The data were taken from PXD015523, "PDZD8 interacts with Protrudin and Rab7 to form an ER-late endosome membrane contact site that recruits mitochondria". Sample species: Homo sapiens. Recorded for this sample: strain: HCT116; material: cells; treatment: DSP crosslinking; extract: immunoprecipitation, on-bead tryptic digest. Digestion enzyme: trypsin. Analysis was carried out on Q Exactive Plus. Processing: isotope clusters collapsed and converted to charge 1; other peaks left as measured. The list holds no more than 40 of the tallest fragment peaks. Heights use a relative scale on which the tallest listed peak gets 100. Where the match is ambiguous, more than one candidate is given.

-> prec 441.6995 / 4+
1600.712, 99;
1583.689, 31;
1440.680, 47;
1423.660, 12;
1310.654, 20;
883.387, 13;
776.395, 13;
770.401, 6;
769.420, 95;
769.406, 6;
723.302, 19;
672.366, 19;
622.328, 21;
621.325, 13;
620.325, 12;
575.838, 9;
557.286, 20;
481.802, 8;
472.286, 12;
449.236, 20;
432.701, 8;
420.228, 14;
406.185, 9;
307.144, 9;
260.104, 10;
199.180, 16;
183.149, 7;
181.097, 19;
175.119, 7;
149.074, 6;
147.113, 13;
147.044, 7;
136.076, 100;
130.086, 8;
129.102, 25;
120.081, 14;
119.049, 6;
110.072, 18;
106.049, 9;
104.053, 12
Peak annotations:
ion	m/z
y1 +K	147.113
y2 +C[Carbamidomethyl]	307.144
y3 +L	420.228
y4 +H	557.286
y11	1440.680
y12 +C[Carbamidomethyl]	1600.712
y1-H2O	129.102
y1-NH3	130.086
y11-NH3	1423.660
y12-NH3	1583.689
H immonium	110.072
Y immonium	136.076
Proposed sequence: YC[Carbamidomethyl]QRPC[Carbamidomethyl]DNLHLC[Carbamidomethyl]K (99%)
PTMs: carbamidomethylation on C2, carbamidomethylation on C6 and carbamidomethylation on C12; Precursor mass error: -0.7 ppm; Share of listed intensity explained: 49%; Bond coverage: 6 of 12; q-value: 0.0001; Organism: Homo sapiens; Observed mass: 1762.769 Da